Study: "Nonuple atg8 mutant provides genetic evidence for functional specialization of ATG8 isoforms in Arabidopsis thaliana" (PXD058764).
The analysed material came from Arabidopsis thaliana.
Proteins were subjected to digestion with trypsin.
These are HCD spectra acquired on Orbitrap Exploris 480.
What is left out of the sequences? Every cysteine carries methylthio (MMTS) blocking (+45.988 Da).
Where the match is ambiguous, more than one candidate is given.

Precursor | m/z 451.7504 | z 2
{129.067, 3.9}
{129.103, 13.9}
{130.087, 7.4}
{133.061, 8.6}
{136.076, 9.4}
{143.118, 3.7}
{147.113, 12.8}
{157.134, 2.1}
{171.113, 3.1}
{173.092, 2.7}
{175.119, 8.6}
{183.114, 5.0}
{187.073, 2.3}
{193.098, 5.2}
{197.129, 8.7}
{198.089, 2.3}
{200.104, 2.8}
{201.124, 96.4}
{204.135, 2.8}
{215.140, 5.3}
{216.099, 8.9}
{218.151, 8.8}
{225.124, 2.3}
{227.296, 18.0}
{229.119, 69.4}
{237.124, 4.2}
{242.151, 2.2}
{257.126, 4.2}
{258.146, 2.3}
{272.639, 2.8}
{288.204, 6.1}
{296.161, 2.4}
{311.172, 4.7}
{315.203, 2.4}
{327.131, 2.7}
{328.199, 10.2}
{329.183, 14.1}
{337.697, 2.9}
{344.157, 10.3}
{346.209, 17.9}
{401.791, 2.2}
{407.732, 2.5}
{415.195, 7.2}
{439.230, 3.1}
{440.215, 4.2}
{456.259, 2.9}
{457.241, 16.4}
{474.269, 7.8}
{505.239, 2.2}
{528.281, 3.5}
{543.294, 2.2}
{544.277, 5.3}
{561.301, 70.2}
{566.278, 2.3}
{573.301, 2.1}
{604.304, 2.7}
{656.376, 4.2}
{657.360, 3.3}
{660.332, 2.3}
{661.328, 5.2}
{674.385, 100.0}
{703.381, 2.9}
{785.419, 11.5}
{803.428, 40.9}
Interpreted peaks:
147.113 → y1
218.151 → y2
346.209 → y3
474.269 → y4
561.301 → y5
674.385 → y6
337.697 → y6(2+)
803.428 → y7
229.119 → b2
129.103 → y1-H2O
130.087 → y1-NH3
328.199 → y3-H2O
329.183 → y3-NH3
456.259 → y4-H2O
457.241 → y4-NH3
543.294 → y5-H2O
544.277 → y5-NH3
272.639 → y5-NH3(2+)
656.376 → y6-H2O
657.360 → y6-NH3
785.419 → y7-H2O
201.124 → a2
198.089 → internal-SQ-H2O
200.104 → internal-QA
216.099 → internal-SQ
257.126 → internal-QQ
344.157 → internal-SQQ
415.195 → internal-SQQA
Likeliest peptide: VEISQQAK (0.99)
Formula: C38H67N11O14
Calculated mass: 901.4869 Da
Explained intensity: 78%
Precursor neutral mass: 901.486 Da
Stretches of unproven order: none